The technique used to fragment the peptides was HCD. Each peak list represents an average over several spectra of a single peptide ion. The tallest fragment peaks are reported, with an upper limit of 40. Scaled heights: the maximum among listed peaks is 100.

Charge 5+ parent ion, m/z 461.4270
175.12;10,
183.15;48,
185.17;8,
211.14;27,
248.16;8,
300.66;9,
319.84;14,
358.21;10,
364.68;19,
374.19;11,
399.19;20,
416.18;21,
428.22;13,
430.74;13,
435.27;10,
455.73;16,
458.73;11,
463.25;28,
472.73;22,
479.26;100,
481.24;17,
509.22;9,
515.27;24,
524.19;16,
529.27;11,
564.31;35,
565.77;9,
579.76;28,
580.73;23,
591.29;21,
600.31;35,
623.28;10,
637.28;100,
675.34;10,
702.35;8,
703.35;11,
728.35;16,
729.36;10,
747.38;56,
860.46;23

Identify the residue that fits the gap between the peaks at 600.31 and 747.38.
They sit 147.07 apart, and that matches phenylalanine (F) (residue mass 147.07).

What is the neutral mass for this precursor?
2302.099 Da. Working: subtract the proton mass 1.00728 from the m/z, then multiply by 5.

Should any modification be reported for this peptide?
None.

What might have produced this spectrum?
RDGVYHCLICDAPLFHSQTK
How sure: near certain

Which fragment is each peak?
248.16 y2 +TK
463.25 y4 +SQ
600.31 y5 +H
300.66 y5++
747.38 y6 +F
374.19 y6++
860.46 y7 +L
430.74 y7++
479.26 y8++ +P
319.84 y8+++
428.22 b4
591.29 b5 +Y
728.35 b6 +H
364.68 b6++
416.18 b7++ +C
472.73 b8++ +L
529.27 b9++ +I
358.21 y3-H2O
729.36 y6-H2O
183.15 int. PL-CO
211.14 int. PL

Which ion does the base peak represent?
m/z 479.26: y8++, the last 8 residues (PLFHSQTK), charge 2+.